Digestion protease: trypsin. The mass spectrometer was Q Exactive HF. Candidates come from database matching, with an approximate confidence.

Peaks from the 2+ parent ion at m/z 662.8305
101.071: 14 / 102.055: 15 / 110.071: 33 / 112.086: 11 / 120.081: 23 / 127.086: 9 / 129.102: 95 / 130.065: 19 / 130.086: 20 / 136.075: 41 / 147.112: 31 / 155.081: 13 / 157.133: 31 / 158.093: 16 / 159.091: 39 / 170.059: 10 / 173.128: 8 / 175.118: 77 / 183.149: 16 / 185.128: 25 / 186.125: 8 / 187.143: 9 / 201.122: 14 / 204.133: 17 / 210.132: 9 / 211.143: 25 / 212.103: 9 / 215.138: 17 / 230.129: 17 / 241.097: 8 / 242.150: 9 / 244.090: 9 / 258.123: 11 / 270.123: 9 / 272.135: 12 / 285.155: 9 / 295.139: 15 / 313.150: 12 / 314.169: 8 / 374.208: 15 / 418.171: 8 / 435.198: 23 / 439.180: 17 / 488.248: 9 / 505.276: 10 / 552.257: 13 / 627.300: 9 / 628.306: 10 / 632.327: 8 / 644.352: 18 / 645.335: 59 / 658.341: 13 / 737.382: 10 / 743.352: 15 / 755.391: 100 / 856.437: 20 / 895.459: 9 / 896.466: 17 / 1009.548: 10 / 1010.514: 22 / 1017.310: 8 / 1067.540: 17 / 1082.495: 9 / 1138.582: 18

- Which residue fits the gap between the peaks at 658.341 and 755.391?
  Gap of 97.050 observed, consistent with residue mass 97.053 for proline (P).

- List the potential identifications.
  WAGPGTPPEDIGK, 0.99

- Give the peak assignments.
  imm E	102.055
y1-H2O	129.102
y1-NH3	130.086
y1	147.112
imm W	159.091
y2-H2O	186.125
y2	204.133
int GPG	212.103
a2	230.129
b2	258.123
int GPGT	313.150
int PPED	439.180
b6-H2O	552.257
y6	658.341
y7-H2O	737.382
y7	755.391
y8	856.437
y10	1010.514
y11	1067.540